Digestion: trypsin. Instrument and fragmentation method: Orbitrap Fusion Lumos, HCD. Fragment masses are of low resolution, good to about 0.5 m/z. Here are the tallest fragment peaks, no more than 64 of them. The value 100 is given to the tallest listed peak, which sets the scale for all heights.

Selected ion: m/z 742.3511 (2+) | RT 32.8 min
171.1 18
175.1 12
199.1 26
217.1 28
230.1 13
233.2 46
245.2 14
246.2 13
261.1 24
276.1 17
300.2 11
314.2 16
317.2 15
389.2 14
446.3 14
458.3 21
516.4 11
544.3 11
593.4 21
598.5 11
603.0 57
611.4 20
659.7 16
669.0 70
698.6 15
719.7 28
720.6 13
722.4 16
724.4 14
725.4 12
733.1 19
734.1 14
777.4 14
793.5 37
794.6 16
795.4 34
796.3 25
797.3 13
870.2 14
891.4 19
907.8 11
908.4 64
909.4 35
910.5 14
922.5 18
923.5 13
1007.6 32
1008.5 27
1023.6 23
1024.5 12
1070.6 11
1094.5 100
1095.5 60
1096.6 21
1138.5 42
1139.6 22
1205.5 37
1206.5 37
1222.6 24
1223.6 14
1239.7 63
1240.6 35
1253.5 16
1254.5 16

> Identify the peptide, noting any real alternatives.
FPTDTEAEFEAVK
Match confidence: 0.99

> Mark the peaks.
  317.2 y3 +AVK
  446.3 y4 +E
  593.4 y5 +F
  722.4 y6 +E
  793.5 y7 +A
  922.5 y8 +E
  1023.6 y9 +T
  1138.5 y10 +D
  1239.7 y11 +T
  669.0 y12++ +P
  245.2 b2 +FP
  891.4 b8
  300.2 y3-NH3
  1222.6 y11-NH3
  544.3 b5-H2O
  217.1 a2
  794.6 y7 iso1
  923.5 y8 iso1
  1024.5 y9 iso1
  1139.6 y10 iso1
  1223.6 y11-NH3 iso1
  1240.6 y11 iso1

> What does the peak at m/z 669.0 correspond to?
mz=669.0; ion=y12++; description=the last 12 residues (PTDTEAEFEAVK), charge 2+